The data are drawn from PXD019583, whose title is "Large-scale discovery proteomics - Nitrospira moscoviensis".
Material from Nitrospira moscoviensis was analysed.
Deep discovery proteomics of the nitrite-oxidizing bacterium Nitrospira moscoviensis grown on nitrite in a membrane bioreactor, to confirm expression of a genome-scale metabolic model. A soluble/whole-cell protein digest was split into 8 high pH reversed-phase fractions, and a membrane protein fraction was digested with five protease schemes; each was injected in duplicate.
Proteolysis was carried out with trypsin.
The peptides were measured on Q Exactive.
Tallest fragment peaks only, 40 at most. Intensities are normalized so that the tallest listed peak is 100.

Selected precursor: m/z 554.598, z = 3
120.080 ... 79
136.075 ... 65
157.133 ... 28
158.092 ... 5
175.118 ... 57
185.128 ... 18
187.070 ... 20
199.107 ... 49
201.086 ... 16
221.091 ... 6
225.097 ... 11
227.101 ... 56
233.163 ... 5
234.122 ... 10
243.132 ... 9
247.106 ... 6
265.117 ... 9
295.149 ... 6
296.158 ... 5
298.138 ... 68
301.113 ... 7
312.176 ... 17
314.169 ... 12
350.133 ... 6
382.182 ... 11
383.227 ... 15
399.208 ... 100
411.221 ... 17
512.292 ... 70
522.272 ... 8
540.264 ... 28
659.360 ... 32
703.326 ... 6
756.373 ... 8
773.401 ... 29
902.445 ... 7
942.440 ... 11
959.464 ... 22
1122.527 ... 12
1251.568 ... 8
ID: PEAIEYGENFISHR
Estimated probability: 99%
Modifications: none; Molecular formula: C74H108N20O24; Calculated mass: 1660.7845 Da; Bonds covered: 12 of 13; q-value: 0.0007; Measured neutral mass: 1660.772 Da; Termini: one end was not made by the enzyme; Stretches of unproven order: P1-E2
Peaks accounted for: {"F immonium": 120.08, "Y immonium": 136.08, "int AI-CO": 157.13, "y1-NH3": 158.09, "y1": 175.12, "int AI": 185.13, "int GE": 187.07, "a2": 199.11, "int EA": 201.09, "int YG": 221.09, "int SH": 225.10, "b2": 227.10, "int IE": 243.13, "y2-NH3": 295.15, "int EAI-H2O": 296.16, "b3": 298.14, "int GEN": 301.11, "y2": 312.18, "int EAI": 314.17, "int EYG": 350.13, "y3-NH3": 382.18, "a4": 383.23, "y3": 399.21, "b4": 411.22, "y4": 512.29, "b5": 540.26, "y5": 659.36, "b6": 703.33, "y6-NH3": 756.37, "y6": 773.40, "y7": 902.45, "y8-NH3": 942.44, "y8": 959.46, "y9": 1122.53, "y10": 1251.57}